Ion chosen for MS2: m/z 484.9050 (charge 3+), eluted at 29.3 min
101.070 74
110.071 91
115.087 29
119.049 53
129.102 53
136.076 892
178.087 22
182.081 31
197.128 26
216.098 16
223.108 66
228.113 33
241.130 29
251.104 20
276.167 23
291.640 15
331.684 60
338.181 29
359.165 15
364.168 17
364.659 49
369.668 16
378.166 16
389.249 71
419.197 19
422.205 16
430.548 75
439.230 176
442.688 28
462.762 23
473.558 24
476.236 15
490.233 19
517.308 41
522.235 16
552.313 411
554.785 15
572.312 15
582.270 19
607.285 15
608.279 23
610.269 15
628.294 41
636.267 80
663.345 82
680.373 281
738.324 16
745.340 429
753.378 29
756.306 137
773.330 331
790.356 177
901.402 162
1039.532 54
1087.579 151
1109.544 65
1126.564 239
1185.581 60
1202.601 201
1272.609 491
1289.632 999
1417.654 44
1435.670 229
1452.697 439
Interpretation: YSDRNHQITRY (very strong)
Modified residues: none
Matched intensity: 79%
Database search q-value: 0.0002
Neutral mass: 1451.693 Da
Peak labels:
m/z 182.081: y1
m/z 338.181: y2
m/z 439.230: y3
m/z 552.313: y4
m/z 680.373: y5
m/z 1087.579: y8
m/z 1202.601: y9
m/z 1289.632: y10
m/z 430.548: y10+++
m/z 251.104: b2
m/z 522.235: b4
m/z 636.267: b5
m/z 773.330: b6
m/z 901.402: b7
m/z 422.205: y3-NH3
m/z 663.345: y5-NH3
m/z 331.684: y5-H2O++
m/z 1185.581: y9-NH3
m/z 1272.609: y10-NH3
m/z 756.306: b6-NH3
m/z 378.166: b6-H2O++
m/z 442.688: b7-NH3++
m/z 223.108: a2
m/z 608.279: a5
m/z 745.340: a6
m/z 1452.697: p
m/z 359.165: internal SDR
m/z 101.070: imm. Q
m/z 110.071: imm. H
m/z 136.076: imm. Y

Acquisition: The specimen is from Homo sapiens. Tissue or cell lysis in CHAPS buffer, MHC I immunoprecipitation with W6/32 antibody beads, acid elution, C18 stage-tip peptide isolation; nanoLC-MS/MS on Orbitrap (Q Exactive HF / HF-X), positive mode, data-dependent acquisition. The sample: extract: MHC class I immunoprecipitated peptides. These peptides were analyzed without prior protease digestion.